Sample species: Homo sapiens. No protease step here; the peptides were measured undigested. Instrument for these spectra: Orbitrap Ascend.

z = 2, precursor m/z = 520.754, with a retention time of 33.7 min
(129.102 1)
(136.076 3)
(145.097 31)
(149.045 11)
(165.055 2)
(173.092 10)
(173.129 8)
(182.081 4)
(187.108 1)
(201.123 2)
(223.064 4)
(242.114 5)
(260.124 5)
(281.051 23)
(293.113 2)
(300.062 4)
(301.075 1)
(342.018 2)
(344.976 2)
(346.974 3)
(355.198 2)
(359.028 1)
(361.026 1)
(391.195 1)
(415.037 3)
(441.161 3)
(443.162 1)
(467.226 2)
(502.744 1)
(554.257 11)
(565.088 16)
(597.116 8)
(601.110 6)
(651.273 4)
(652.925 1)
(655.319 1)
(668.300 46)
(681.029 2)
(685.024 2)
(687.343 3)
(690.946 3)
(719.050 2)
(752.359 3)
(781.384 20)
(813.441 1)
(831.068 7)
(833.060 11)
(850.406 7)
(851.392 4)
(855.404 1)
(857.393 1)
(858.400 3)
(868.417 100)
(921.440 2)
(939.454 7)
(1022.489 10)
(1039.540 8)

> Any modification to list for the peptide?
No, none to report.

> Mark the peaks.
136.076 = immonium Y | 145.097 = a2 | 173.092 = b2 | 173.129 = int SL-CO | 182.081 = y1 | 201.123 = int SL | 242.114 = b3-H2O | 260.124 = b3 | 293.113 = y2-H2O | 355.198 = b4-H2O | 391.195 = y6²⁺ | 467.226 = y3 | 554.257 = y4 | 651.273 = y5-NH3 | 668.300 = y5 | 781.384 = y6 | 850.406 = y7-H2O | 851.392 = y7-NH3 | 868.417 = y7 | 921.440 = y8-H2O | 939.454 = y8

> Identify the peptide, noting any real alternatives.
{"TASLNSREY": 0.99}

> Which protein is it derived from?
Krev interaction trapped protein 1 (KRIT1, O00522), residues 20 to 28.

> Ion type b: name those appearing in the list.
b2 and b3.